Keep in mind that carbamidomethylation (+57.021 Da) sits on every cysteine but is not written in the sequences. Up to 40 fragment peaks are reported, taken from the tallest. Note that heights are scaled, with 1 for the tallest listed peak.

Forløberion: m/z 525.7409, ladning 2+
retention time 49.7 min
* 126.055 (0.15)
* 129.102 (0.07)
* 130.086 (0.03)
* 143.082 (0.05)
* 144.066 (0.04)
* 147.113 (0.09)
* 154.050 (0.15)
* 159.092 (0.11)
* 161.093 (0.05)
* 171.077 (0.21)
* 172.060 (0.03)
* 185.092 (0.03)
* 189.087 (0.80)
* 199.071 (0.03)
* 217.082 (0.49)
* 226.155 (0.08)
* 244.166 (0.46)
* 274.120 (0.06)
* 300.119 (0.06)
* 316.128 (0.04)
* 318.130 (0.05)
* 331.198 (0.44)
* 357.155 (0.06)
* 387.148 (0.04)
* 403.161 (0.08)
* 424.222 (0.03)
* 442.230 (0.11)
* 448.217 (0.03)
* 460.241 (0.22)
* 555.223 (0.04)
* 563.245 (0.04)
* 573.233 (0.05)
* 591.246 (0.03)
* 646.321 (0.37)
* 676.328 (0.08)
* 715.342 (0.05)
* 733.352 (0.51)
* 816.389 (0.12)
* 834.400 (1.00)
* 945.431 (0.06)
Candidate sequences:
* SETSWESPK (0.99)
Mods: none
Molecular formula: C45H67N11O18
Calculated monoisotopic mass: 1049.4666 Da
Mass error: +0.7 ppm
Share of listed intensity explained: 86%
Backbone bonds with an ion: 7 of 8
Protein: Protein LYRIC (MTDH, Q86UE4)
Residues: 562-570
Protein's organism: Homo sapiens
Measured neutral mass: 1049.467 Da
Marked peaks: 834.400 -> y7; 189.087 -> a2; 733.352 -> y6; 217.082 -> b2; 244.166 -> y2; 331.198 -> y3; 646.321 -> y5; 460.241 -> y4; 816.389 -> y7-H2O; 159.092 -> immonium W; 442.230 -> y4-H2O; 147.113 -> y1; 403.161 -> internal SWE; 226.155 -> y2-H2O; 129.102 -> y1-H2O; 274.120 -> internal SW; 945.431 -> y8-H2O; 300.119 -> b3-H2O; 573.233 -> b5-H2O; 318.130 -> b3; 715.342 -> y6-H2O; 316.128 -> internal WE; 563.245 -> a5; 387.148 -> b4-H2O; 591.246 -> b5; 185.092 -> internal SP; 199.071 -> b2-H2O; 130.086 -> y1-NH3

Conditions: Derived from Homo sapiens. Conditions of this sample: strain: HEK293T; material: cells; genotype: 3x-FLAG-viperin overexpression; treatment: anti-FLAG pull-down; extract: anti-FLAG immunoprecipitation. Cleavage enzyme: trypsin. Data were collected with HCD fragmentation on Orbitrap Fusion.